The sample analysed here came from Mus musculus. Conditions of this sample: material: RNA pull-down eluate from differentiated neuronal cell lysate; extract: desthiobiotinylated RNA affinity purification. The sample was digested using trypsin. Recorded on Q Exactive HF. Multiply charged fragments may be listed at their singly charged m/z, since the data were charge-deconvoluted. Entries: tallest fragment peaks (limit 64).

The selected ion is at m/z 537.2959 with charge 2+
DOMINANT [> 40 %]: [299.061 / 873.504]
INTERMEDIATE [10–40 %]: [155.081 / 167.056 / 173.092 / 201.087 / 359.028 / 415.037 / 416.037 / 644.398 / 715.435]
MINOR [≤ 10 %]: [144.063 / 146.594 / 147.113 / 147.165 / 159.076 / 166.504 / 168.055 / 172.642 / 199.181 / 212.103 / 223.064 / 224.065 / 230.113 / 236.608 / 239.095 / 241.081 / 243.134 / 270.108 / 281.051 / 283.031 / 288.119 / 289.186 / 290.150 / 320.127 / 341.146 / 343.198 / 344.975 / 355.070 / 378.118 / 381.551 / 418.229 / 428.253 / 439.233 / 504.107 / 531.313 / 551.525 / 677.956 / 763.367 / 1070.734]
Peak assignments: 147.113 = y(1) +K | 289.186 = y(3) +AA | 418.229 = y(4) +E | 531.313 = y(5) +I | 644.398 = y(6) +L | 715.435 = y(7) +A | 873.504 = y(9) +SA | 201.087 = b(2) +AE | 288.119 = b(3) +S | 428.253 = y(9)-H2O^2 | 270.108 = b(3)-H2O | 341.146 = b(4)-H2O | 173.092 = a(2) | 159.076 = SA internal | 212.103 = SAA-H2O internal | 230.113 = SAA internal | 243.134 = IE internal | 343.198 = SAAL internal
Rank 1: AESAALIEAAK
Match confidence: confident
Lower-ranked matches: none close
PTMs: none
Elemental formula: C46H80N12O17
Theoretical neutral mass: 1072.5764 Da
Explained intensity: 46%
Bond coverage: 8 of 10
Protein: CCR4-NOT transcription complex subunit 10 (Cnot10, Q8BH15)
Protein positions: 205-215
Organism: Mus musculus
Measured neutral mass: 1072.577 Da